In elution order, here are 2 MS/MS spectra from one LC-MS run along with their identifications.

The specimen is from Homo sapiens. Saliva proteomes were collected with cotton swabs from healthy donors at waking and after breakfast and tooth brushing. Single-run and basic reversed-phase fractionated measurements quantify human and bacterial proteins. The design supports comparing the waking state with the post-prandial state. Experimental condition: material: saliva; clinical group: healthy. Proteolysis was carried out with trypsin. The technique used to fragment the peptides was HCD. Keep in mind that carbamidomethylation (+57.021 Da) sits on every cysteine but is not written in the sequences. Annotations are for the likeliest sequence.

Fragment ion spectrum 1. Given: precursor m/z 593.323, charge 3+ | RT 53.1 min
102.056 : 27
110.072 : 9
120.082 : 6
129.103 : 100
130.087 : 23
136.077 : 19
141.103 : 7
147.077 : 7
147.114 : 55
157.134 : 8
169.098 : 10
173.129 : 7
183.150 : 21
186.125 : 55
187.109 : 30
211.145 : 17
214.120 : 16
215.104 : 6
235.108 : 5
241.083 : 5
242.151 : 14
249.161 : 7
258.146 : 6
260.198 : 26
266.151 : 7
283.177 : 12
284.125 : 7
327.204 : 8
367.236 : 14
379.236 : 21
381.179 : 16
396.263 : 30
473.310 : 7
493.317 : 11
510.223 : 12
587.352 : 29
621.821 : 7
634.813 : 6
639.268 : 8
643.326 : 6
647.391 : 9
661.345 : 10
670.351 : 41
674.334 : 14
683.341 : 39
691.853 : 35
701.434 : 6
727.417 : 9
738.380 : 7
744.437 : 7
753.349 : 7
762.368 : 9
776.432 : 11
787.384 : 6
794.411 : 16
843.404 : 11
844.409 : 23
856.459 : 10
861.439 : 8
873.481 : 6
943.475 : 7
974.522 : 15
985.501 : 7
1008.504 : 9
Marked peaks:
Imm-E	102.056
y1-H2O	129.103
y1-NH3	130.087
y1	147.114
b2-NH3	169.098
b2	186.125
y2	260.198
b3-NH3	266.151
b3	283.177
internal PGE	284.125
internal NVL	327.204
b4-NH3	379.236
internal PPGE	381.179
b4	396.263
y4	473.310
b5	493.317
internal PPGEE	510.223
y11-NH3^2+	634.813
internal PPGEEE	639.268
y11^2+	643.326
b7	647.391
y12-NH3^2+	683.341
y12^2+	691.853
y6-NH3	727.417
y6	744.437
b8	776.432
y7-NH3	856.459
y7	873.481
y8-NH3	985.501
Proposed peptide: GKPLPPGEEERN[+0.9840]NVLK
Certainty: 85%
Next best: GKPLPPGEEERNN[+0.9840]VLK, 10%

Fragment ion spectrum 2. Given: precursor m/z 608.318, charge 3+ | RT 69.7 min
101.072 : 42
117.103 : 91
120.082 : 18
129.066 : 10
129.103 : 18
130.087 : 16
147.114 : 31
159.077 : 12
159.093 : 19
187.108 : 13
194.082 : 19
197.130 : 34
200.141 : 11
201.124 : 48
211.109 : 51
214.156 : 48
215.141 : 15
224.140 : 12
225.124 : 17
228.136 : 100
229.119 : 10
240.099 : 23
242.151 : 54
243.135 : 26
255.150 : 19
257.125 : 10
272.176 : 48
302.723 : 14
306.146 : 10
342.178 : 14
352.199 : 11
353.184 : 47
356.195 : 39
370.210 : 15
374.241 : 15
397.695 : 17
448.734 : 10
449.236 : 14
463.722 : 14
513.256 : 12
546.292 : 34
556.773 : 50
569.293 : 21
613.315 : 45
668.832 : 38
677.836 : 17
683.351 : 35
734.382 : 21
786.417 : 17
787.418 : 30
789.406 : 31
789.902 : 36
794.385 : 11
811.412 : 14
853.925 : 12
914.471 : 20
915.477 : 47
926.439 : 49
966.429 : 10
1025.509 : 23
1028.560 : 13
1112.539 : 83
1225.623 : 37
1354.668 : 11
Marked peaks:
Imm-Q	101.072
y1-H2O	129.103
y1-NH3	130.087
y1	147.114
internal SV	187.108
a2	200.141
internal IS	201.124
b2-NH3	211.109
internal QL-CO	214.156
internal LQ[+0.9840]-CO	215.141
b2	228.136
internal QL	242.151
internal LQ[+0.9840]	243.135
internal QQ	257.125
y6^2+	342.178
b3	356.195
internal QQL	370.210
y3	374.241
y7-NH3^2+	397.695
y8^2+	463.722
y9^2+	513.256
y5	546.292
y10^2+	556.773
y11^2+	613.315
y12-H2O^2+	668.832
y12^2+	677.836
y6	683.351
y13^2+	734.382
y14-H2O^2+	789.406
y14-NH3^2+	789.902
y7-NH3	794.385
y7	811.412
y15-NH3^2+	853.925
y8	926.439
y9	1025.509
y10	1112.539
y11	1225.623
y12	1354.668
Proposed peptide: VQQLQ[+0.9840]ISVDQHGDNLK
Certainty: 99%